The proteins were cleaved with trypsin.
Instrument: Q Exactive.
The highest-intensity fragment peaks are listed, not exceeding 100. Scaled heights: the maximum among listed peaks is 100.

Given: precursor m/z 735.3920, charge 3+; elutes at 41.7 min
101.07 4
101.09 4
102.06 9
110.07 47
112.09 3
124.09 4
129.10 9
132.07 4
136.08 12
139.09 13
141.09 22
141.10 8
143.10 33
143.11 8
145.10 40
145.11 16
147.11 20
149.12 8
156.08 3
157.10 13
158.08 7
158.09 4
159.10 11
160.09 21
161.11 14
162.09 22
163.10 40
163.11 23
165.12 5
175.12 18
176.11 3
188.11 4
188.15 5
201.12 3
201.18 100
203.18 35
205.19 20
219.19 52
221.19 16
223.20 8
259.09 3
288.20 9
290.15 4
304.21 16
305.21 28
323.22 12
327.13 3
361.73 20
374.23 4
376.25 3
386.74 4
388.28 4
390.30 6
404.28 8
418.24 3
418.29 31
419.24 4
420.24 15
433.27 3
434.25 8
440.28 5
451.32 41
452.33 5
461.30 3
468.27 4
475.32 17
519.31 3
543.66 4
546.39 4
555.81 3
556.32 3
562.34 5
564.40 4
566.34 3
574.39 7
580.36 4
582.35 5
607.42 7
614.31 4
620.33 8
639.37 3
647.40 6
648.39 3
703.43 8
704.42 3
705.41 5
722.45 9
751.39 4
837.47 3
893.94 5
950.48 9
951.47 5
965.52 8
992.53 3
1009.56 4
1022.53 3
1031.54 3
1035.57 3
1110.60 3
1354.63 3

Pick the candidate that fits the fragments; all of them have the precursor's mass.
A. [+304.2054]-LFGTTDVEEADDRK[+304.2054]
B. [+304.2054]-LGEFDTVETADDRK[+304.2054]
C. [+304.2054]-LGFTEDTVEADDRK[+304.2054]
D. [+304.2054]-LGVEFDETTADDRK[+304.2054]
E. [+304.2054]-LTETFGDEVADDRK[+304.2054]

Answer: D ([+304.2054]-LGVEFDETTADDRK[+304.2054]). Tally of matched b and y ions: 9 for A, 11 for B, 10 for C, 18 for D and 10 for E.

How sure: 99%
Assigned peaks:
ion	m/z
y1	451.32
y2	607.42
y2²⁺	304.21
y3	722.45
y3²⁺	361.73
y4	837.47
y4²⁺	419.24
y6	1009.56
y7	1110.60
y7²⁺	555.81
y8²⁺	620.33
y10²⁺	751.39
y13²⁺	893.94
b1	418.29
b2	475.32
b3	574.39
b4	703.43
b6	965.52
y3-H2O	704.42
y3-NH3	705.41
y6-NH3	992.53
a1	390.30
a3	546.39
immonium E	102.06
immonium R-NH3	112.09